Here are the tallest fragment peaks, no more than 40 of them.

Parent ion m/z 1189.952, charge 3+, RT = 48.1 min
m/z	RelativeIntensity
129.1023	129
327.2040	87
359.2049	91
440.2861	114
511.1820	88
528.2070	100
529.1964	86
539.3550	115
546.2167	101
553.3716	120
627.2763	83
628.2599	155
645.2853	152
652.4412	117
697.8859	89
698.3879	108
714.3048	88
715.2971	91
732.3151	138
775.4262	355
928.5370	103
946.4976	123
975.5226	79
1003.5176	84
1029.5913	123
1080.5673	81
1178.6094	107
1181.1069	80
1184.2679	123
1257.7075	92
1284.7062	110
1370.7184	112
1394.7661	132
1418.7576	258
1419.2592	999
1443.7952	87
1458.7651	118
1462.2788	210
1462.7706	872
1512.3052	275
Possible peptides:
1. ASGNSEVSPGDIVMAKVETAMVHDITGPLSVNTLK (60%)
Peaks accounted for: {"129.1023": "y1-H2O", "528.2070": "b6-H2O", "529.1964": "b6-NH3", "546.2167": "b6", "627.2763": "b7-H2O", "628.2599": "b7-NH3", "645.2853": "b7", "697.8859": "y13^2", "698.3879": "y13^2 M+1", "714.3048": "b8-H2O", "715.2971": "b8-NH3", "732.3151": "b8", "928.5370": "y9", "1029.5913": "y10", "1184.2679": "precursor-NH3^3", "1257.7075": "y12", "1394.7661": "y13", "1418.7576": "y27^2", "1462.2788": "y28^2"}

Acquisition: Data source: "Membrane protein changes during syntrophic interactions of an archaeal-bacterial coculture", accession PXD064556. Species listed for the study: Nitratidesulfovibrio vulgaris str. Hildenborough and Methanococcus maripaludis S2. Proteolytic enzyme: trypsin. How were the spectra acquired? On Orbitrap Exploris 480, using HCD.